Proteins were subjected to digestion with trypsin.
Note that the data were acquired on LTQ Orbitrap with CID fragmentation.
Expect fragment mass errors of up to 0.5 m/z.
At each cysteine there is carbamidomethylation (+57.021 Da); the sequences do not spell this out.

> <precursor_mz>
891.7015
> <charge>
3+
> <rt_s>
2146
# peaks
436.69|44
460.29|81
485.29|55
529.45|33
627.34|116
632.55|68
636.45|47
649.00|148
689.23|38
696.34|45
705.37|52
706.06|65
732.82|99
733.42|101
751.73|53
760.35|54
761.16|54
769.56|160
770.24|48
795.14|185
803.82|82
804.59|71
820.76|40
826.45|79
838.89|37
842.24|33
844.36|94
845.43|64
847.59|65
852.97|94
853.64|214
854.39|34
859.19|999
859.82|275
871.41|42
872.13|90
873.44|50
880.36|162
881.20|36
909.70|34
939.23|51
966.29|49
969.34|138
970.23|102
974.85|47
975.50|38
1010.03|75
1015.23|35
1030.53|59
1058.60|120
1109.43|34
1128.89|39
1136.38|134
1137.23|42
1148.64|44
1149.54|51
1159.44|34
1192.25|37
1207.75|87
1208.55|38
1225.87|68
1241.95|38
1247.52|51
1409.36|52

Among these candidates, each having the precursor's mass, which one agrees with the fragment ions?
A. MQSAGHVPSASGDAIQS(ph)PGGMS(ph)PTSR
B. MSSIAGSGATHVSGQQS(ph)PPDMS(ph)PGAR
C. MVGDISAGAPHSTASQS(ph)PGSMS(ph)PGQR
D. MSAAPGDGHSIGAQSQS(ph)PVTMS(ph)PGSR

Option A. b and y ions that find a matching peak: 19 for A, 1 for B, 3 for C and 3 for D.

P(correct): 0.95
Peak annotations: y4 460.29, y5 627.34, y8 872.13, y9 969.34, y10 1136.38, y24²⁺ 1207.75, b14²⁺ 649.00, b15²⁺ 705.37, b16²⁺ 769.56, b17²⁺ 852.97, y9-H3PO4 871.41, y14-H3PO4²⁺ 733.42, b17-H3PO4²⁺ 803.82, b20-H3PO4²⁺ 909.70, b21-H3PO4²⁺ 974.85, b22-H3PO4²⁺ 1058.60, parent-H3PO4³⁺ 859.19, y9 iso1 970.23, y10 iso1 1137.23